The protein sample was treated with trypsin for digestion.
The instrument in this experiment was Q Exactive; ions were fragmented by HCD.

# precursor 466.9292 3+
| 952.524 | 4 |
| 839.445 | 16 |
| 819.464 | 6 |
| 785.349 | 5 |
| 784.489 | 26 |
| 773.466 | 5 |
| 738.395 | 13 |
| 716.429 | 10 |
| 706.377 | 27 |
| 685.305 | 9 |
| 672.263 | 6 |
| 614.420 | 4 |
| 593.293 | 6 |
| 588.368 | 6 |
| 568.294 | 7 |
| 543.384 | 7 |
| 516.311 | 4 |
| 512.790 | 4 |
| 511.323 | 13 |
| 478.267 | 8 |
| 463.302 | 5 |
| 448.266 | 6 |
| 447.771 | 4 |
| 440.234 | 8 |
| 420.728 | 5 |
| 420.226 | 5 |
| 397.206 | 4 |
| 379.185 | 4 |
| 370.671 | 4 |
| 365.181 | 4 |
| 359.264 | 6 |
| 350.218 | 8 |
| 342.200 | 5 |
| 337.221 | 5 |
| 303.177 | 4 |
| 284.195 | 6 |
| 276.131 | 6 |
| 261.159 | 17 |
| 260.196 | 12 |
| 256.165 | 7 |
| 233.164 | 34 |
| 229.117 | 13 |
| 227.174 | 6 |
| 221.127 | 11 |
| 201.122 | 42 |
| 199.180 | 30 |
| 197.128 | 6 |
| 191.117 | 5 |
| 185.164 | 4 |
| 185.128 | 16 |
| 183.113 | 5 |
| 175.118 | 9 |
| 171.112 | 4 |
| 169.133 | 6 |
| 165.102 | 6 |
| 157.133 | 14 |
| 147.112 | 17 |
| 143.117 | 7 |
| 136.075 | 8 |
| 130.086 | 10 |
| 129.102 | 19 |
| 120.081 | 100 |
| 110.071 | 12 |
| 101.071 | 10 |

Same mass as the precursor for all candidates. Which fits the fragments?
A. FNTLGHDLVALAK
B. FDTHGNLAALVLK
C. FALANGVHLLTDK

The answer is FDTHGNLAALVLK, option B. Tally of matched b and y ions: 3 for A, 6 for B and 1 for C.

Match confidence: high
Peak assignments:
* 110.07 = H immonium
* 120.08 = F immonium
* 129.10 = y1-H2O
* 130.09 = y1-NH3
* 147.11 = y1
* 256.17 = int. LAA
* 260.20 = y2
* 284.20 = int. ALV
* 359.26 = y3
* 543.38 = y5
* 614.42 = y6
* 785.35 = b7
Likely interfering peptide: LFIALTGLQHAGR [z=3] - y1 175.12, b2 261.16, y3 303.18, y4 440.23, y5 568.29, b7 716.43, y7 738.40, y8 839.45, y9 952.52